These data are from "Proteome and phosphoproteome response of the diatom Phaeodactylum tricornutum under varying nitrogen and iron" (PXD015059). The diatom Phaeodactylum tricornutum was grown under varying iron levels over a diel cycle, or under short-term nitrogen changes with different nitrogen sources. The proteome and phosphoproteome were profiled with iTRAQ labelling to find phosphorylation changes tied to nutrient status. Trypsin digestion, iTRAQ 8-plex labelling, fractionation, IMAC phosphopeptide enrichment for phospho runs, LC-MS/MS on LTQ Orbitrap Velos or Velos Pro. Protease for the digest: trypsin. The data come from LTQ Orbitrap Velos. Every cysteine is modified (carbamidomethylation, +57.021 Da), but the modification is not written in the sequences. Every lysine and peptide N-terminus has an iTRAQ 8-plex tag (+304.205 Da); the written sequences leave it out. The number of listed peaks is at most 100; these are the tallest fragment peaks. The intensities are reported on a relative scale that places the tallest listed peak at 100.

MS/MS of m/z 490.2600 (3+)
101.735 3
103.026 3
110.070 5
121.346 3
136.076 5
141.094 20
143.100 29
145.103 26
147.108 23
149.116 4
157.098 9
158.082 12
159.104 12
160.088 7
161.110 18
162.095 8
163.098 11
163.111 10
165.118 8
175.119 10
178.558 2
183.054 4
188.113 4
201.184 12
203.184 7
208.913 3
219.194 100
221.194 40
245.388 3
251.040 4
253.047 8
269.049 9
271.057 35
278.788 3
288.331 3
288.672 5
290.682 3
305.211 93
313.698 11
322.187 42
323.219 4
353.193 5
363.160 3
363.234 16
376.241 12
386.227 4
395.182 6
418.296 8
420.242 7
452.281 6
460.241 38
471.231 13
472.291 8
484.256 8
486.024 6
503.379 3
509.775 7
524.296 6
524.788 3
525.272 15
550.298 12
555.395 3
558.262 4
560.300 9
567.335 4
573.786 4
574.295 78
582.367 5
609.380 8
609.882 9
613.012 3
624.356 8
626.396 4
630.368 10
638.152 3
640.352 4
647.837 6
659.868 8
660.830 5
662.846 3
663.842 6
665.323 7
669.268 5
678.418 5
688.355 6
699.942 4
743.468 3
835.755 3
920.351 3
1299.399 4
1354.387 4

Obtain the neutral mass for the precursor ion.
From (m/z − 1.00728) × 3 we get 1467.758 Da.

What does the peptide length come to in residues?
The peptide is 9 residues long.

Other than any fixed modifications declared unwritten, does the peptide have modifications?
No, nothing to report.

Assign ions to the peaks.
[(175.12, "y(1)"), (322.19, "y(2)"), (550.30, "y(4)"), (665.32, "y(5)"), (525.27, "y(8)^2"), (420.24, "b(1)"), (288.67, "b(2)^2"), (353.19, "b(3)^2"), (460.24, "b(5)^2"), (509.78, "b(6)^2"), (574.30, "b(7)^2"), (647.84, "b(8)^2"), (688.36, "b(3)-NH3"), (484.26, "p-H2O^3"), (305.21, "intact tag")]

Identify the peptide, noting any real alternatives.
* DREVDVEFR, probability 0.99

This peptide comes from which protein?
Homoserine dehydrogenase (PTTT1_LOCUS54765, A0A8J9TFZ9), residues 141 to 149.

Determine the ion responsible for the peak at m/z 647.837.
The ion b(8)^2 accounts for m/z 647.837: the first 8 residues (DREVDVEF), charge 2+.

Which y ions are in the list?
y1, y2, y4, y5 and y8.

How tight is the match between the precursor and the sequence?
The theoretical m/z is 490.2614, which gives an error of -2.9 ppm.